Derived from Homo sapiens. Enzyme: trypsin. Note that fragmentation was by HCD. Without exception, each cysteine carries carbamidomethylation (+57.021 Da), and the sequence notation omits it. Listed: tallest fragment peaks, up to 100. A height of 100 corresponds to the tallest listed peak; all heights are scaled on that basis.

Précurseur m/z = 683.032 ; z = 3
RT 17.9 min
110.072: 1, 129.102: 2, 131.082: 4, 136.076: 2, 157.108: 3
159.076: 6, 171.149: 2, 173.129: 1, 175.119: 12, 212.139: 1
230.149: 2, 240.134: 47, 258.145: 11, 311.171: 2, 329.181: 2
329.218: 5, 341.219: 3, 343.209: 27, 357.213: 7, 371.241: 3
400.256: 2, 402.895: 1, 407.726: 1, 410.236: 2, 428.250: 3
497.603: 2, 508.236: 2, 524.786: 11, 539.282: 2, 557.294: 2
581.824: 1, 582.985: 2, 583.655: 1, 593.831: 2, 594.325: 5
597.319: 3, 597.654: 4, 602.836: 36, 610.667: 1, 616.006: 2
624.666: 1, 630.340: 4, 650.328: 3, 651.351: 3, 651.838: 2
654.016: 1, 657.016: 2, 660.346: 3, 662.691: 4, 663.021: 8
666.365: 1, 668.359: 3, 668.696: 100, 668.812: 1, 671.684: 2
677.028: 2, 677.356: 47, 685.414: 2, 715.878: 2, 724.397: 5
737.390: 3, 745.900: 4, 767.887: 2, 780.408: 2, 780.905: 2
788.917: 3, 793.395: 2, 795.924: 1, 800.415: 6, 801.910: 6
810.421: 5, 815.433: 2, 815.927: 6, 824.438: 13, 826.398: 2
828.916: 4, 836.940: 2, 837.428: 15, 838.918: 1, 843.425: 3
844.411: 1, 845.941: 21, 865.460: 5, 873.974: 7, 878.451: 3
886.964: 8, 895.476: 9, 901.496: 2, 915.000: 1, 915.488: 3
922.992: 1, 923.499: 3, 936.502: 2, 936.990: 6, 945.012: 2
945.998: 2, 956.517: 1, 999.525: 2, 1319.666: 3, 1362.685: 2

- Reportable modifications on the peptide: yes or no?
  Yes (carbamylation on K7).

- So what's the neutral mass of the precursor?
  In daltons, 2046.074, from (m/z − 1.00728) × 3.

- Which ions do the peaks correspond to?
  y1 175.119
y3 371.241
y6 685.414
y6++ 343.209
y7++ 407.726
y9++ 524.786
y10++ 602.836
y11++ 660.346
y12++ 745.900
y13++ 810.421
y14++ 845.941
y15++ 895.476
y15+++ 597.319
y16++ 945.012
y16+++ 630.340
b2 159.076
b3 258.145
b4 357.213
b5 428.250
b6 557.294
b8 843.425
b9 999.525
b12 1362.685
b15++ 838.918
b17++ 936.990
y1-H2O 157.108
y10-H2O++ 593.831
y10-NH3++ 594.325
y11-H2O++ 651.351
y11-NH3++ 651.838
y12-NH3++ 737.390
y13-NH3++ 801.910
y14-H2O++ 836.940
y14-NH3++ 837.428
y15-NH3++ 886.964
y16-NH3++ 936.502
b3-H2O 240.134
b5-H2O 410.236
b6-H2O 539.282
b8-NH3 826.398
b16-H2O++ 878.451
a2 131.082
a3 230.149
a4 329.218
a5 400.256
prec-H2O+++ 677.028
prec-NH3+++ 677.356
immonium H 110.072
y15+++ isotope 597.654

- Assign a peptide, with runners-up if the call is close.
  GTVVAEK[Carbamyl]DRPHEGTRPVR, 0.99